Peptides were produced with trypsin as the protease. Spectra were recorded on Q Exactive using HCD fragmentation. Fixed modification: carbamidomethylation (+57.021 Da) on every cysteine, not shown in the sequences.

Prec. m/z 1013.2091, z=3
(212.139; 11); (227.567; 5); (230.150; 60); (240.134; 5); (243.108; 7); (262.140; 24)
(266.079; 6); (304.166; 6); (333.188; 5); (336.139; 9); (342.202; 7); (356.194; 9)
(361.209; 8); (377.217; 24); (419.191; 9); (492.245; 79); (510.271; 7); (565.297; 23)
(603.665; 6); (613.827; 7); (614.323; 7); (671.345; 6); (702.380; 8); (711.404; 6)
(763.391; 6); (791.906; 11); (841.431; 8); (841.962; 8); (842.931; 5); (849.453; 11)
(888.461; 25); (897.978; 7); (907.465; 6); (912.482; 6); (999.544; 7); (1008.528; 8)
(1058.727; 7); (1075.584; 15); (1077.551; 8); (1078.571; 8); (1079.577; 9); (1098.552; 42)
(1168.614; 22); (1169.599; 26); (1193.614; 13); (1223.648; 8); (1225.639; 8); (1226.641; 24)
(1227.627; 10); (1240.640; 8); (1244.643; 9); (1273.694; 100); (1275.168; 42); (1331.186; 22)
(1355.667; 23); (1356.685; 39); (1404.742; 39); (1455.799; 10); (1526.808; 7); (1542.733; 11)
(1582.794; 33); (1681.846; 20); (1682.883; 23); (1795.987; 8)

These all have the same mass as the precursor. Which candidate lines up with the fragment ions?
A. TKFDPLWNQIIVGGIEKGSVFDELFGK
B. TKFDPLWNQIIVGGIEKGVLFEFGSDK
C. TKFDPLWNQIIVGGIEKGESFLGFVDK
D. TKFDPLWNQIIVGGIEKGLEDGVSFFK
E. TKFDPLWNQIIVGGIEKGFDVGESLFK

C, peptide TKFDPLWNQIIVGGIEKGESFLGFVDK. Counting the matched b and y ions gives 22 for A, 23 for B, 26 for C, 22 for D and 22 for E.

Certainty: near certain, 99%
Peak assignments: y(23) 2+ 1273.69, b(4) 492.25, b(2) 230.15, y(10) 1098.55, y(25) 2+ 1404.74, y(15) 1582.79, b(7) 888.46, y(2) 262.14, b(3) 377.22, y(11) 1226.64, y(5) 565.30, y(12) 1355.67, y(21) 2+ 1168.61, y(24) 2+ 1331.19, y(16) 1681.85, y(20) 2+ 1075.58, y(15) 2+ 791.91, b(2)-H2O 212.14, b(12) 1455.80, internal-NQI 356.19, internal-GFVD 419.19, b(10)-H2O 1225.64, b(6) 702.38, b(15) 2+ 841.96, y(16) 2+ 841.43, y(3) 361.21, y(17) 2+ 897.98, internal-NQ 243.11, y(11) 2+ 13C 614.32, y(11) 2+ 613.83, y(14) 2+ 763.39, y(8) 912.48, internal-GFV 304.17